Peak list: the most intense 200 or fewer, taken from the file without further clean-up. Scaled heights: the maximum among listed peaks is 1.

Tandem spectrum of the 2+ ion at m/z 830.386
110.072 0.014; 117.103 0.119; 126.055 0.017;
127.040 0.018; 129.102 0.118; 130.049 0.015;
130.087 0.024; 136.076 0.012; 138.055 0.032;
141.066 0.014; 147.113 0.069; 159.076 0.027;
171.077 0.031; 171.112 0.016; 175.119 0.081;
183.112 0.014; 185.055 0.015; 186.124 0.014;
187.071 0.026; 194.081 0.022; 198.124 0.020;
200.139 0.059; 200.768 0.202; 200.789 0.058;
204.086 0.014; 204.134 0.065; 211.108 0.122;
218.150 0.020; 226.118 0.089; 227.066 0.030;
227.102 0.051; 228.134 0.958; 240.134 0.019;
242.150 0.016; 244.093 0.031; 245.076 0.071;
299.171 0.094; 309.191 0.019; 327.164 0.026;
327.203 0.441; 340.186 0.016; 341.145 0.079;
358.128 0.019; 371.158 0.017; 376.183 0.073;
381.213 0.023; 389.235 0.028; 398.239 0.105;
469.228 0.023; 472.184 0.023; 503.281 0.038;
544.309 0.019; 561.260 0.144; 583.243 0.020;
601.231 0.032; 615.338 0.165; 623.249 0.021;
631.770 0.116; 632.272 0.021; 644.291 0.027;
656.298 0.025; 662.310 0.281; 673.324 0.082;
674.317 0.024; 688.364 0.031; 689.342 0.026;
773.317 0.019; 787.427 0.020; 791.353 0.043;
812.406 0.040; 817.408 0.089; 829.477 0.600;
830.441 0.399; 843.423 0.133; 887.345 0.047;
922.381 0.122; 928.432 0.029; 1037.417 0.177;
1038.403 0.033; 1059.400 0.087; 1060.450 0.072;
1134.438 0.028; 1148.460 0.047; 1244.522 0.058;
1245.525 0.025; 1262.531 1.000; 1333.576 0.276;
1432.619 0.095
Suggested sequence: VQVAPQDMETGQGDGK, almost certain
Modified residues: none; Molecular formula: C67H110N20O27S; Theoretical neutral mass: 1658.7570 Da; Matched intensity: 59%; Bond coverage: 11 of 15; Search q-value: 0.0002; Protein's organism: Apis mellifera; Measured neutral mass: 1658.757 Da
Interpreted peaks: 147.113 [y1 +K], 204.134 [y2 +G], 376.183 [y4 +GD], 561.260 [y6 +GQ], 662.310 [y7 +T], 791.353 [y8 +E], 1037.417 [y10 +DM], 583.243 [y11++ +Q], 1262.531 [y12 +P], 631.770 [y12++], 1333.576 [y13 +A], 228.134 [b2 +VQ], 327.203 [b3 +V], 398.239 [b4 +A], 129.102 [y1-H2O], 130.087 [y1-NH3], 186.124 [y2-H2O], 1148.460 [y11-NH3], 1244.522 [y12-H2O], 211.108 [b2-NH3], 309.191 [b3-H2O], 381.213 [b4-NH3], 200.139 [a2], 141.066 [internal-TG-H2O], 159.076 [internal-TG], 171.112 [internal-VA], 198.124 [internal-PQ-CO], 226.118 [internal-PQ], 244.093 [internal-QD], 299.171 [internal-QVA], 341.145 [internal-PQD], 472.184 [internal-PQDM], 601.231 [internal-PQDME], 632.272 [y12++ 13C], 1245.525 [y12-H2O 13C]

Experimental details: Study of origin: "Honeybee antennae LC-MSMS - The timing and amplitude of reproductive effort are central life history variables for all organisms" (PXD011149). Sample species: Apis mellifera. Protease for the digest: trypsin. Measured on Q Exactive.